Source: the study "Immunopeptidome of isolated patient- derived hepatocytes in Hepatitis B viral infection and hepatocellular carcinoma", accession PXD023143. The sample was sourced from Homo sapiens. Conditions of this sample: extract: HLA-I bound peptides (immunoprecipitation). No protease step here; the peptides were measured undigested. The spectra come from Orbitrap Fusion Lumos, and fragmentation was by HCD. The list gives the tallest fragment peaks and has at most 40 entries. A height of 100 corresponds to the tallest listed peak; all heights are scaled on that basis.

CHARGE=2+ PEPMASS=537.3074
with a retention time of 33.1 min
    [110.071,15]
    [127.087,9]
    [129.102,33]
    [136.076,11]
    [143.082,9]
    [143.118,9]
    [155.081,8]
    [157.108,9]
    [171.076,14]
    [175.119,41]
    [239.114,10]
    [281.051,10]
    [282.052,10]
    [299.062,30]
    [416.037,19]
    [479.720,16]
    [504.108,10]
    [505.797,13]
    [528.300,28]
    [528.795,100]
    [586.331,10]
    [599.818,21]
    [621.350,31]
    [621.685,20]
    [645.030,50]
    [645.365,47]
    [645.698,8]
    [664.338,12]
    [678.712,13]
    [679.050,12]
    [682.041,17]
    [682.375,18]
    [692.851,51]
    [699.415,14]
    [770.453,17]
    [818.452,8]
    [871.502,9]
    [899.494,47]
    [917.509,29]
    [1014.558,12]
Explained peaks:
- precursor-NH3²⁺, 528.80
- b8, 899.49
- y1, 175.12
- y8, 917.51
- precursor-H2O²⁺, 528.30
- b7, 770.45
- b6, 699.42
- b5, 586.33
- a8, 871.50
- y1-H2O, 157.11
Leading candidate: RTQSLLAER
Estimated confidence: 0.99
Calculated mass: 1072.5989 Da | Intensity explained: 36% | Protein: Glycolipid transfer protein domain-containing protein 2 (GLTPD2, A6NH11) | Protein positions: 277-285 | Measured neutral mass: 1072.600 Da | Order not shown by the fragments: T2-L5